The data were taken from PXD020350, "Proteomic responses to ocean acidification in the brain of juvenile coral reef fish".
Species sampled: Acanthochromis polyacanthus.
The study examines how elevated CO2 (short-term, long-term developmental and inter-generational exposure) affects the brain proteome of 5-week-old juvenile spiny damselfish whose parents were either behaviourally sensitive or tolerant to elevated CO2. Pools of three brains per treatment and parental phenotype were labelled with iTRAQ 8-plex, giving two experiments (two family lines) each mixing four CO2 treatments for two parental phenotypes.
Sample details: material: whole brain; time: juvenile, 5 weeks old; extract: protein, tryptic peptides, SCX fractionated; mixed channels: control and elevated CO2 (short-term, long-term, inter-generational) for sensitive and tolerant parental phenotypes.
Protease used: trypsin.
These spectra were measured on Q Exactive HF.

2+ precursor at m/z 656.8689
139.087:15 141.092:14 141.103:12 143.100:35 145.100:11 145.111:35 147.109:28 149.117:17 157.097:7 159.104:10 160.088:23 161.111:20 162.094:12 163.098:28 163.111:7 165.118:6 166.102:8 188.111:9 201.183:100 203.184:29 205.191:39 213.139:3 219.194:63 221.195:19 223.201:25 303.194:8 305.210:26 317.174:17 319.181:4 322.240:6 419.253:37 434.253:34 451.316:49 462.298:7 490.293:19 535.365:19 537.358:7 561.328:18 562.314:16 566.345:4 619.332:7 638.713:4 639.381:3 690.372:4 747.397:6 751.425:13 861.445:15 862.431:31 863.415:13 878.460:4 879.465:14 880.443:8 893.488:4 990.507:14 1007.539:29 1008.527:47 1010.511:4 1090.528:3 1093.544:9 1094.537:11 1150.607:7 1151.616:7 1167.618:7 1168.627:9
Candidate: [iTRAQ8plex]-EQGAGDK[iTRAQ8plex] 90%
Modifications: an iTRAQ 8-plex tag on the N-terminus and an iTRAQ 8-plex tag on K7
Formula: C41[13C]14H93N15[15N]2O19
Mass error: -0.9 ppm
Intensity explained: 17%
Cleavages seen: 6 of 6
Residues the ladder does not order: none
Assigned peaks: 451.316 [y1 +K[iTRAQ8plex]], 566.345 [y2 +D], 751.425 [y5 +GAG], 434.253 [b1 +[iTRAQ8plex]-E], 562.314 [b2 +Q], 619.332 [b3 +G], 690.372 [b4 +A], 747.397 [b5 +G], 862.431 [b6 +D], 305.210 [tag ion]